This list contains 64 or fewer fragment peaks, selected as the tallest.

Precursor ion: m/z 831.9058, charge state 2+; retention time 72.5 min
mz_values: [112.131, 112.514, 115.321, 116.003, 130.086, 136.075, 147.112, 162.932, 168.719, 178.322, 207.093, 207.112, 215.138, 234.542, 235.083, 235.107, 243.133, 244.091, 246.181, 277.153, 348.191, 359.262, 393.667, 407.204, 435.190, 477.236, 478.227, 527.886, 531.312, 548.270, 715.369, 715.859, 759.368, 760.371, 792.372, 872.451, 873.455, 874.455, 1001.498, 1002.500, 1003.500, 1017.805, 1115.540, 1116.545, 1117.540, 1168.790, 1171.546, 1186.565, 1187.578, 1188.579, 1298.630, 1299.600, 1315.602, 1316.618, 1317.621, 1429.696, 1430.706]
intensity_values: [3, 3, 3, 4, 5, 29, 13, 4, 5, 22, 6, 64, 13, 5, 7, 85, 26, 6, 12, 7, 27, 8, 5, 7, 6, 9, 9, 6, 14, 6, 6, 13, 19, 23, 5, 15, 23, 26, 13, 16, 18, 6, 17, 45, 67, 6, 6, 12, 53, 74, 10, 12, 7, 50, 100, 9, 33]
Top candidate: AYIEANELC(nem)GDIVK, probability 99%
Modifications: N-ethylmaleimide on C9; Molecular formula: C73H115N17O25S; Theoretical neutral mass: 1661.7971 Da; Precursor mass error: -0.0 ppm; Intensity explained: 35%; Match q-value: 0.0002; Residues the ladder does not order: A1-Y2, G10-D11
Peak labels:
130.086,y1-NH3
136.075,Y immonium
147.112,y1
207.112,a2
235.107,b2
246.181,y2
348.191,b3
359.262,y3
477.236,b4
531.312,y5
548.270,b5
759.368,y6
872.451,y7
1001.498,y8
1002.500,y8 isotope
1003.500,y8 2nd isotope
1115.540,y9
1186.565,y10
1315.602,y11

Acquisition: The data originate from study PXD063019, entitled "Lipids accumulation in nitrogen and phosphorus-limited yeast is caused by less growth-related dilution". The study's record names Yarrowia lipolytica and Rhodotorula toruloides. Cryomilled cells lysed in SDS, reduced, NEM-alkylated, methanol-chloroform precipitated, UPS2 spiked, LysC/trypsin digested, medium-pH reverse-phase fractionated into 24 fractions; label-free DDA on nLC-1200 with Orbitrap Fusion Lumos, 90-min gradient. The sample: strain: IFO0880; material: cells; method: label-free data-dependent acquisition, Orbitrap Fusion Lumos. The peptides come from proteins digested with trypsin. Fragmented using HCD.